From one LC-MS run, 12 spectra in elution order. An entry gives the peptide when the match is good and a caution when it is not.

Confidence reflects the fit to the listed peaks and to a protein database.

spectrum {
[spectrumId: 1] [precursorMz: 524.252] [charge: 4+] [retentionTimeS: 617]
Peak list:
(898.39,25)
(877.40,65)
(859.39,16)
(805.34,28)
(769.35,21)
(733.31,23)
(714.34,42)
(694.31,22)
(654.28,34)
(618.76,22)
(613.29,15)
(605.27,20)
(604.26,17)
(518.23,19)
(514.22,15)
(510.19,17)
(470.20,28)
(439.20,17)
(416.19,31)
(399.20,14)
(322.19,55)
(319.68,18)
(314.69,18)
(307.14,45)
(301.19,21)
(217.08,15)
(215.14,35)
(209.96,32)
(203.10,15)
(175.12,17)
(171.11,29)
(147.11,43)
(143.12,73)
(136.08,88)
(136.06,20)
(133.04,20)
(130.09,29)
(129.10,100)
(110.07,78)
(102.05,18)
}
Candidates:
1) KKLDSTNANSHEGE(me)VYC(cam)K (confidence 0.85)
Formula: C87H140N26O32S
Measured neutral mass: 2092.979 Da
Identified fragments: 102.05 imm E; 110.07 imm H; 129.10 b2++; 130.09 y1-NH3; 133.04 imm C(cam); 136.08 imm Y; 147.11 y1; 307.14 y2; 470.20 y3; 518.23 y8++; 618.76 y10++; 654.28 y11++; 769.35 y6; 805.34 y14++; 898.39 y7

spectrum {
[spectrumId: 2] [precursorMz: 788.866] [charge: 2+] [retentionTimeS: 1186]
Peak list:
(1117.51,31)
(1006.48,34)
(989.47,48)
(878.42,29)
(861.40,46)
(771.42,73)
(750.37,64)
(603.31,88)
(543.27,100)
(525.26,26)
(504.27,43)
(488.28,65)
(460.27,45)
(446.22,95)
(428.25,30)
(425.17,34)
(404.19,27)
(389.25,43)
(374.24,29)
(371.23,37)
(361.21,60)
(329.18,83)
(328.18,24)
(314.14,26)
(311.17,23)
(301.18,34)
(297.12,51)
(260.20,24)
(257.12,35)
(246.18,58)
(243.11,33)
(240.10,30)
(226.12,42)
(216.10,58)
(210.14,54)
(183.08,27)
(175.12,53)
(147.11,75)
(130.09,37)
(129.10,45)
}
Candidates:
1) EANQQQQFN(deam)NNIK (confidence 0.95)
Formula: C65H101N21O25
Measured neutral mass: 1575.717 Da
Identified fragments: 129.10 y1-H2O; 130.09 y1-NH3; 147.11 y1; 183.08 b2-H2O; 260.20 y2; 297.12 b3-H2O; 314.14 int(ANQ); 374.24 y3; 404.19 int(QQF); 425.17 b4-H2O; 488.28 y4; 603.31 y5; 750.37 y6; 861.40 y7-NH3; 878.42 y7; 989.47 y8-NH3; 1006.48 y8; 1117.51 y9-NH3

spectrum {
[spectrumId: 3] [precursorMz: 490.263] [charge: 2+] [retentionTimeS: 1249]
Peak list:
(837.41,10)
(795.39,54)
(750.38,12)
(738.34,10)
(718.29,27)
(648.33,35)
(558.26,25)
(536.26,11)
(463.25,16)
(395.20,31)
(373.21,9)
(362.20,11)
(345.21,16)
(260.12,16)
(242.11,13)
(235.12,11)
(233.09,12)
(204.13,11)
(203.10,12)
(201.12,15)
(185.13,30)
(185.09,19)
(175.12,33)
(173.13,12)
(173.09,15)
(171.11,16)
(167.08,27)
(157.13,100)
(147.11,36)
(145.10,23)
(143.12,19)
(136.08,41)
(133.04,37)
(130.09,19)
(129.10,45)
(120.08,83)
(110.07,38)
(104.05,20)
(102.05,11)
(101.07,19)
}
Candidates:
1) AIFGQTGTGK (confidence 0.99)
Formula: C43H70N12O14
Measured neutral mass: 978.511 Da
Identified fragments: 101.07 imm Q; 120.08 imm F; 129.10 y1-H2O; 130.09 y1-NH3; 147.11 y1; 157.13 a2; 185.13 b2; 204.13 y2; 242.11 int(TGT-H2O); 260.12 int(TGT); 362.20 y4; 463.25 y5; 648.33 y7; 795.39 y8

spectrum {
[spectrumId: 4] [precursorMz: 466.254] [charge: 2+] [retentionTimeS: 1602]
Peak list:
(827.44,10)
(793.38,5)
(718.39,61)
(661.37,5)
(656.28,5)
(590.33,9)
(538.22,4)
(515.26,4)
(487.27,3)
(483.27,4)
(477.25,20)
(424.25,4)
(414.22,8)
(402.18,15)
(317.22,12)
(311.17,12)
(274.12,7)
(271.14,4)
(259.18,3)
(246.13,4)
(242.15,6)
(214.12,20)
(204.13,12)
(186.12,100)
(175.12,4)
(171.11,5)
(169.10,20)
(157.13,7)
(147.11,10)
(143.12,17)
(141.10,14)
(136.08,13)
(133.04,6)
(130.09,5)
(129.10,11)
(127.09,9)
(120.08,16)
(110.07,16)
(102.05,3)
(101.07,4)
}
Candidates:
1) NVGAVC(pam)IGK (confidence 0.75)
Measured neutral mass: 930.493 Da
Identified fragments: 129.10 y1-H2O; 130.09 y1-NH3; 143.12 int(AV-CO); 147.11 y1; 171.11 int(AV); 186.12 a2; 204.13 y2; 214.12 b2; 246.13 int(VC(pam)-CO); 271.14 b3; 274.12 int(VC(pam)); 317.22 y3; 402.18 int(GAVC(pam)); 590.33 y5; 661.37 y6; 718.39 y7

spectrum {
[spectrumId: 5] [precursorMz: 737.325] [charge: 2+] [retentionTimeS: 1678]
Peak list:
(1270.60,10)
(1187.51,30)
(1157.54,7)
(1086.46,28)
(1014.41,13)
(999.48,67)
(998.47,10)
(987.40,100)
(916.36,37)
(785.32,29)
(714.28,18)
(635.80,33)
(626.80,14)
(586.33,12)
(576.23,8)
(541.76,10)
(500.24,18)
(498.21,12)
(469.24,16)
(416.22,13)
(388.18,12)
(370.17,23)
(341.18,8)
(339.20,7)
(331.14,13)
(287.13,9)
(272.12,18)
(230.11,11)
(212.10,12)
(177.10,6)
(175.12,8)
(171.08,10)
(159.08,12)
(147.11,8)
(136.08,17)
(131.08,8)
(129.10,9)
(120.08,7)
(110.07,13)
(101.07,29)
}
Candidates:
1) SAQTVAMASEYC(cam)R (confidence 0.99)
Formula: C59H96N18O22S2
Measured neutral mass: 1472.635 Da
Identified fragments: 101.07 imm Q; 131.08 a2; 136.08 imm Y; 159.08 b2; 175.12 y1; 212.10 int(QT-H2O); 230.11 int(QT); 287.13 b3; 370.17 b4-H2O; 388.18 b4; 469.24 b5-H2O; 498.21 y3; 714.28 y5; 785.32 y6; 916.36 y7; 987.40 y8; 1086.46 y9; 1187.51 y10

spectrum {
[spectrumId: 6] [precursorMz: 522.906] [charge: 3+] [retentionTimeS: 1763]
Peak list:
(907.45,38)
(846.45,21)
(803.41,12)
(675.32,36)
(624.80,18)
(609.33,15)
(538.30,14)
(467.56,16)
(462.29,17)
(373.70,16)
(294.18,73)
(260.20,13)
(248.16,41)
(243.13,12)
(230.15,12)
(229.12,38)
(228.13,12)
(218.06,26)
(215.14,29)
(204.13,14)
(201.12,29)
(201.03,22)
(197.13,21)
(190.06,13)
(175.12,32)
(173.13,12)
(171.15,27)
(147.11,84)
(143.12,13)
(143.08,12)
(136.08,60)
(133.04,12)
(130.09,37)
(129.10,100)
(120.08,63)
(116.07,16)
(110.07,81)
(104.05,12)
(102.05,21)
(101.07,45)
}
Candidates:
1) GC(cam)TGFHGDC(cam)LTLTK (confidence 0.90)
Formula: C65H103N19O22S2
Measured neutral mass: 1565.696 Da
Identified fragments: 110.07 imm H; 116.07 y2-NH3++; 120.08 imm F; 129.10 y1-H2O; 130.09 y1-NH3; 133.04 imm C(cam); 147.11 y1; 190.06 a2; 197.13 int(LT-H2O); 215.14 int(LT); 218.06 b2; 230.15 y2-H2O; 248.16 y2; 462.29 y4; 624.80 y11++; 675.32 y12++; 907.45 y8

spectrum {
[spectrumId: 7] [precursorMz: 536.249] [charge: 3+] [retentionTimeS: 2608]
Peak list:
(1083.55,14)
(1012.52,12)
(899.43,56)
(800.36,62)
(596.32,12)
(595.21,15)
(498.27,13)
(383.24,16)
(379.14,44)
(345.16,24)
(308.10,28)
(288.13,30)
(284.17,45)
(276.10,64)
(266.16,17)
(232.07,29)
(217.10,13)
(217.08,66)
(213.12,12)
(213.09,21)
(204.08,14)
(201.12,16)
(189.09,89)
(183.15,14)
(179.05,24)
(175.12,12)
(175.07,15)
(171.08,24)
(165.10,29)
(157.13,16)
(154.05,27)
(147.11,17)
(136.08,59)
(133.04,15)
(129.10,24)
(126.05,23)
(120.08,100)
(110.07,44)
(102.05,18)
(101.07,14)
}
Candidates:
1) SEFC(cam)AIVGNMDVHK (confidence 0.99)
Formula: C68H107N19O22S2
Measured neutral mass: 1605.725 Da
Identified fragments: 102.05 imm E; 110.07 imm H; 120.08 imm F; 129.10 y1-H2O; 133.04 imm C(cam); 147.11 y1; 189.09 a2; 204.08 int(C(cam)A-CO); 217.08 b2; 232.07 int(C(cam)A); 266.16 y2-H2O; 284.17 y2; 308.10 int(FC(cam)); 345.16 int(C(cam)AI); 379.14 int(FC(cam)A); 383.24 y3; 498.27 y4; 595.21 b5; 899.43 y8; 1012.52 y9; 1083.55 y10

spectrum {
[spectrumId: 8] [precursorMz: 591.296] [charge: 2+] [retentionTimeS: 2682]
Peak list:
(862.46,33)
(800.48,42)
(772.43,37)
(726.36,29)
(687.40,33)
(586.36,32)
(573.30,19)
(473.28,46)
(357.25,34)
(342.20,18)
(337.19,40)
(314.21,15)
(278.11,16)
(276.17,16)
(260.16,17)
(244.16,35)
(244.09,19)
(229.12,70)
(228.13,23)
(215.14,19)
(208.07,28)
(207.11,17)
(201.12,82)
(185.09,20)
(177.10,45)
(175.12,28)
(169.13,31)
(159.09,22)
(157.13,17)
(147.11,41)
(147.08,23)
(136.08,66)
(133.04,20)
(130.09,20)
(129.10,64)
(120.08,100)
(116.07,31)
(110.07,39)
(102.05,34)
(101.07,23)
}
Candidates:
1) GFDNYVEPLK (confidence 0.45)
2) VELFGNYDPK (confidence 0.10)
Another sequence also explains some of the peaks.
Measured neutral mass: 1180.577 Da
Identified fragments, taking the likeliest candidate: 102.05 imm E; 120.08 imm F; 129.10 y1-H2O; 130.09 y1-NH3; 136.08 imm Y; 147.11 y1; 177.10 a2; 357.25 y3; 862.46 y7

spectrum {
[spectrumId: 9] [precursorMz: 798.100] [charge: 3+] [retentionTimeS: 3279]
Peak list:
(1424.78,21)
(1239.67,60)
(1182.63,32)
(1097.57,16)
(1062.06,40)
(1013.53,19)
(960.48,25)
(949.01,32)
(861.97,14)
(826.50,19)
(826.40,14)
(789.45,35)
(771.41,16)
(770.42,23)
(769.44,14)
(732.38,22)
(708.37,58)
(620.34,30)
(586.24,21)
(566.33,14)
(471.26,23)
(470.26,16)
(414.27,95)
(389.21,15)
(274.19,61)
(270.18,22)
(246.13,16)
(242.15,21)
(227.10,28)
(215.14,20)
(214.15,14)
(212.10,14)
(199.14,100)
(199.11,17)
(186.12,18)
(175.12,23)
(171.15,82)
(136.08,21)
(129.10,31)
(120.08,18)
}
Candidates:
1) VVAPESSNAIGKPC(cam)GVGLEIPGLK (confidence 0.90)
Formula: C105H178N28O33S
Measured neutral mass: 2391.278 Da
Identified fragments: 129.10 y1-H2O; 171.15 a2; 186.12 int(GK); 199.11 int(PE-CO); 199.14 b2; 227.10 int(PE); 242.15 int(AIG); 270.18 b3; 414.27 y4; 586.24 int(PESSNA); 620.34 y12++; 708.37 y21+++; 769.44 y15++; 826.50 y8; 861.97 y17++; 949.01 y19++; 1013.53 y20++; 1062.06 y21++; 1097.57 y22++; 1239.67 y12; 1424.78 y14

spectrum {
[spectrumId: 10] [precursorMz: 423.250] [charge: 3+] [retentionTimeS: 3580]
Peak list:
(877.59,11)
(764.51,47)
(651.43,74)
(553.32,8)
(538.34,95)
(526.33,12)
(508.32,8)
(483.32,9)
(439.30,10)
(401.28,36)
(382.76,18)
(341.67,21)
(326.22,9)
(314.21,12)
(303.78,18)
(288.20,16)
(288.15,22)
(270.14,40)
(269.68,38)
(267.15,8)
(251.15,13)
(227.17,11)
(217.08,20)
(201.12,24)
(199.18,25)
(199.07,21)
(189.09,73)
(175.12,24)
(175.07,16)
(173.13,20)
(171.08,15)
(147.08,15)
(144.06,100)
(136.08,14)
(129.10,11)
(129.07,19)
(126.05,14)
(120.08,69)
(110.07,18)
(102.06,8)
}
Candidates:
1) DTSSLLIHLIR (confidence 0.99)
Formula: C56H98N16O17
Measured neutral mass: 1266.728 Da
Identified fragments: 110.07 imm H; 147.08 int(SS-CO); 173.13 int(SL-CO); 175.07 int(SS); 175.12 y1; 189.09 a2; 199.07 b2-H2O; 199.18 int(LL-CO); 201.12 int(SL); 217.08 b2; 227.17 int(LL); 251.15 int(IH); 269.68 y4++; 270.14 int(SSL-H2O); 288.15 int(SSL); 288.20 y2; 314.21 int(SLL); 326.22 y5++; 382.76 y6++; 401.28 y3; 439.30 y7++; 526.33 y9++; 538.34 y4; 651.43 y5; 764.51 y6; 877.59 y7

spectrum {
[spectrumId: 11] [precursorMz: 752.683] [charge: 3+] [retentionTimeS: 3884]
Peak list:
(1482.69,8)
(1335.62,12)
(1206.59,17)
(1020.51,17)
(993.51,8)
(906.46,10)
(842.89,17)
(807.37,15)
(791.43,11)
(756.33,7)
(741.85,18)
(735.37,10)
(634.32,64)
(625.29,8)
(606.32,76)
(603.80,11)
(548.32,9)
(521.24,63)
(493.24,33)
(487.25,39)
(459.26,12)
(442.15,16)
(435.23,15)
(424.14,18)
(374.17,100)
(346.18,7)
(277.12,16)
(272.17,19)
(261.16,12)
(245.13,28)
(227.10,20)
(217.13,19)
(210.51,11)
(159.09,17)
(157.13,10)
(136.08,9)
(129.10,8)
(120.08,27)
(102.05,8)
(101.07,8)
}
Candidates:
1) QDNTLAMFEWNDDKLYPR (confidence 0.99)
Formula: C100H146N26O32S
Measured neutral mass: 2255.027 Da
Identified fragments: 101.07 a1; 102.05 imm E; 120.08 imm F; 136.08 imm Y; 159.09 imm W; 272.17 y2; 435.23 y3; 442.15 b4-NH3; 548.32 y4; 603.80 y9++; 625.29 b6-H2O; 741.85 y11++; 756.33 b7-H2O; 791.43 y6; 807.37 y12++; 842.89 y13++; 906.46 y7; 1020.51 y8; 1206.59 y9; 1335.62 y10; 1482.69 y11

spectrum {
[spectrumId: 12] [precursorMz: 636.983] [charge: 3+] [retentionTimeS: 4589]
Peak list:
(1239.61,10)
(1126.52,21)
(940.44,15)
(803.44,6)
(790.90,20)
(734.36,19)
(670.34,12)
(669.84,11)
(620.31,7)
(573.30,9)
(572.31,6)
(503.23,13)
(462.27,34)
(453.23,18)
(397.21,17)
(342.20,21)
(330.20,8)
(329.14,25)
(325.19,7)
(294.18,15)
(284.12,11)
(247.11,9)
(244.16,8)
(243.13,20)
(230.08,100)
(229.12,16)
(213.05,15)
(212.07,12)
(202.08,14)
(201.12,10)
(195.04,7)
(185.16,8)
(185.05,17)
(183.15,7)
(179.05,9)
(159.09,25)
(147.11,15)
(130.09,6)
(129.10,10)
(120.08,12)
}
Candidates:
1) DNVIEVLWDNVQPAFK + a sodium ion in place of a proton (+21.982 Da) (site open) (confidence 0.90)
Measured neutral mass: 1907.927 Da
Identified fragments: 120.08 imm F; 129.10 y1-H2O; 130.09 y1-NH3; 147.11 y1; 159.09 imm W; 201.12 int(EV-CO); 202.08 a2; 212.07 b2-H2O; 213.05 b2-NH3; 229.12 int(EV); 230.08 b2; 243.13 int(IE); 294.18 y2; 325.19 int(VQP); 329.14 b3; 342.20 int(VIE); 462.27 y4; 573.30 y5-NH3; 620.31 y10++; 669.84 y11++; 734.36 y12++; 790.90 y13++; 803.44 y7; 940.44 y8; 1126.52 y9; 1239.61 y10

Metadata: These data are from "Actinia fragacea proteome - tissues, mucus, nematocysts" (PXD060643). organism=Actinia fragacea. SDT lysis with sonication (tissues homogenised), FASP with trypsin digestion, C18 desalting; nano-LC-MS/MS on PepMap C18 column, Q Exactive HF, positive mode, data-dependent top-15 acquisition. Experimental condition: extract: SDT buffer protein extract, trypsin digest. enzyme=trypsin. Instrument: Q Exactive HF (fragmentation by HCD).